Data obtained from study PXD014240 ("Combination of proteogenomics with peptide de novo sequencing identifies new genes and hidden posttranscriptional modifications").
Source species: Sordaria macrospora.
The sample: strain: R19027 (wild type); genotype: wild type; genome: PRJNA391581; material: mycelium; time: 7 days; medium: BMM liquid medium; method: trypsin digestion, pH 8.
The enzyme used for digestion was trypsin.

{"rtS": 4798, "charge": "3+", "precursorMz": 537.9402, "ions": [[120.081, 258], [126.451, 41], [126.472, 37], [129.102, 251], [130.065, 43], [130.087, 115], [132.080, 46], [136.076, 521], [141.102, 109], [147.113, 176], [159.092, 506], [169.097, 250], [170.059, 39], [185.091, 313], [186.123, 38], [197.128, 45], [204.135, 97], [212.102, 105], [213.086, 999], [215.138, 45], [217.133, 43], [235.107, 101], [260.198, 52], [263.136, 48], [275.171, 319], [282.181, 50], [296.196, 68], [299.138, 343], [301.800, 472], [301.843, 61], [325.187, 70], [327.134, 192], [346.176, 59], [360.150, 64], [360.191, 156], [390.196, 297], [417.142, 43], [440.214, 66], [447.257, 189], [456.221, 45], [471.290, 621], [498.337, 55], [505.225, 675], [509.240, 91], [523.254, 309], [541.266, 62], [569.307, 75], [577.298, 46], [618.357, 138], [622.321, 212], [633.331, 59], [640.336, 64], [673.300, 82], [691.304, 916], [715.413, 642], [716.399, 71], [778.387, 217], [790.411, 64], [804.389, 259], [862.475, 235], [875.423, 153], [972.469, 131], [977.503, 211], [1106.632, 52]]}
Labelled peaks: y1-H2O at 129.102, y1-NH3 at 130.087, imm Y at 136.076, PA-CO internal at 141.102, y1 at 147.113, imm W at 159.092, PA internal at 169.097, y2-H2O at 186.123, VP internal at 197.128, y2 at 204.135, LT internal at 215.138, y3 at 275.171, PAI internal at 282.181, a2 at 299.138, b2 at 327.134, y4 at 390.196, WN(+0.98)D internal at 417.142, b3 at 440.214, y5 at 505.225, b4-H2O at 523.254, b4 at 541.266, b5-H2O at 622.321, b5 at 640.336, y6-H2O at 673.300, y6 at 691.304, b7-H2O at 790.411, y7 at 804.389, y8 at 875.423
Possible identities:
1) YYLTVPAIWN(+0.98)DAGK | near certain, 99%
Modified residues: deamidation on N10 | Monoisotopic mass: 1610.7981 Da | Error: +0.4 ppm | Intensity explained: 51% | Species: Sordaria macrospora | Precursor neutral mass: 1610.799 Da